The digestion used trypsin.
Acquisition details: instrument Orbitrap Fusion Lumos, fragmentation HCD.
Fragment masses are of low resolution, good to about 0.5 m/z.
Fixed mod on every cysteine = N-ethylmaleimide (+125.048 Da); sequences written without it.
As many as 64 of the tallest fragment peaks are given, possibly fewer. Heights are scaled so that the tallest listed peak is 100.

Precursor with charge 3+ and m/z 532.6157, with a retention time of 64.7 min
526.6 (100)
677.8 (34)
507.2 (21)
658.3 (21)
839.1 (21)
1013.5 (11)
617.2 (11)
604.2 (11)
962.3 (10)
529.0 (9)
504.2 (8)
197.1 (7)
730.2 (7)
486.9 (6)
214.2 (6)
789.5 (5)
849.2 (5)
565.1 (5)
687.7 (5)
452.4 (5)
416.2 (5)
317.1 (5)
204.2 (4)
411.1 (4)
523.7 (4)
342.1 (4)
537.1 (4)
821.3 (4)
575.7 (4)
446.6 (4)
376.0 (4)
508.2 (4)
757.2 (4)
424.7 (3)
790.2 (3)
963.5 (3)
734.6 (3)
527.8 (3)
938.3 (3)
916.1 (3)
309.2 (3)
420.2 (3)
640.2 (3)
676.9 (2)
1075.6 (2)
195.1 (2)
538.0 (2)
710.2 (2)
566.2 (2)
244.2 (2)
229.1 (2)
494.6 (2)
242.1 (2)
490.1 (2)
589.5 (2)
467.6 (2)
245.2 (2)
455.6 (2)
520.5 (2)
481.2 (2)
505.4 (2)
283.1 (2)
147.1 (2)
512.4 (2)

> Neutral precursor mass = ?
Neutral mass: 1594.825 Da; formula: (m/z − 1.00728) × 3.

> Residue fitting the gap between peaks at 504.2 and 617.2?
The gap is 113.0, which matches leucine or isoleucine (L/I), residue mass 113.1.

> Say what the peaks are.
- 147.1: y1
- 204.2: y2
- 242.1: b2
- 309.2: y6(2+)
- 504.2: y5
- 507.2: y9(2+)
- 526.6: precursor-18(3+)
- 575.7: y10(2+)
- 604.2: y11(2+)
- 617.2: y6
- 677.8: y12(2+)
- 962.3: b8-17
- 963.5: b8-17 13C
- 1013.5: y9

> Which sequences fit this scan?
QIFGHPWLLQGDGK
Certainty: 99%

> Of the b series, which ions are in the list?
b2.

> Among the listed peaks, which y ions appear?
y1, y2, y5, y6, y9, y10, y11 and y12.

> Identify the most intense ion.
m/z 526.6 represents precursor-18(3+), namely the whole peptide after loss of water.